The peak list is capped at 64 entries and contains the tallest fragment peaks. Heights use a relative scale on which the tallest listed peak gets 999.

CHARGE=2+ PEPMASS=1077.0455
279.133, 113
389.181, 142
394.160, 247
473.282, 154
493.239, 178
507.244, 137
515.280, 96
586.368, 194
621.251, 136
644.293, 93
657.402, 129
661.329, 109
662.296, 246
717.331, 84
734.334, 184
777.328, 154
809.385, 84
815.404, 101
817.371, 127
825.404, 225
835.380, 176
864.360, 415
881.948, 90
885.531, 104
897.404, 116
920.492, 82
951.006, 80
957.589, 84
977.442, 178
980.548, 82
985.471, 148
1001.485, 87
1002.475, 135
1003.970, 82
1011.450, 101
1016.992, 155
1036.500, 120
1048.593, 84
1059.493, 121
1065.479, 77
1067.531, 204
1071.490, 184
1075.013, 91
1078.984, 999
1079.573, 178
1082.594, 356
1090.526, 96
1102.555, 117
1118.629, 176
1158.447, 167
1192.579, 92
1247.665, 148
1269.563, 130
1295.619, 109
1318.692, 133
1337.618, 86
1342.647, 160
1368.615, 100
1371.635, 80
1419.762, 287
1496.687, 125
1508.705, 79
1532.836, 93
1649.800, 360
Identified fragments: y4+ at 473.282 | y5+ at 586.368 | b6+ at 621.251 | y6+ at 657.402 | b7+ at 734.334 | b8-H2O+ at 817.371 | b8+ at 835.380 | y10+ at 1118.629 | y11+ at 1247.665 | b12+ at 1269.563 | y13+ at 1419.762 | b14+ at 1496.687 | y14+ at 1532.836
Proposed peptides: {"YAEEGAITAEAYNIALGQLR": "very likely, 90%"}
Mods: none; Molecular formula: C95H149N25O32; Calculated monoisotopic mass: 2152.0800 Da; Mass error: -1.7 ppm; Cleavages seen: 9 of 19; Measured neutral mass: 2152.076 Da; Residues the ladder does not order: Y1-A6, A11-Y12, N13-I14, G17-R20

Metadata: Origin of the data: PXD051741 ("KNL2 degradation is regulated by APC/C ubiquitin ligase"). The biological material was derived from Arabidopsis thaliana. Sample conditions: extract: IgG bead affinity purification, in-gel tryptic digest. Proteolysis: trypsin. Which instrument? maXis.